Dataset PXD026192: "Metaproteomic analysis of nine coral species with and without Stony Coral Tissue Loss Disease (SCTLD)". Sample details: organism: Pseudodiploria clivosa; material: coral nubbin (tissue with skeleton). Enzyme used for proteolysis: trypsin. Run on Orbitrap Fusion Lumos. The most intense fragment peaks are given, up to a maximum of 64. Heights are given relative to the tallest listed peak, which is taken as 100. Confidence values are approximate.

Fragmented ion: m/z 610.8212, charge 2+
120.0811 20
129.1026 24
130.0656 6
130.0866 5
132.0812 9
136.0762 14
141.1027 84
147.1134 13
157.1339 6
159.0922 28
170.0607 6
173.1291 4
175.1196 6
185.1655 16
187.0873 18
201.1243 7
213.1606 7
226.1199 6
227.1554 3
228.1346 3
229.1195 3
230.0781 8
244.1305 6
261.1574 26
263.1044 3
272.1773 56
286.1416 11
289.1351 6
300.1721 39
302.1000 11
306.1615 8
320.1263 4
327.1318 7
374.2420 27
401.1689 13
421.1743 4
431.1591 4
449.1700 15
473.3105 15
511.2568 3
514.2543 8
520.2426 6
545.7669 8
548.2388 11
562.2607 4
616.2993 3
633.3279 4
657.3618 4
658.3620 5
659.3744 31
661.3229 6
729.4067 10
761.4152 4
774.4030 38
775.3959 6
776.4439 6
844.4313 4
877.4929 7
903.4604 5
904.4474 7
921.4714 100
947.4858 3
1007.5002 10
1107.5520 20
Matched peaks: -
Best hit: no confident match
Precursor neutral mass: 1219.628 Da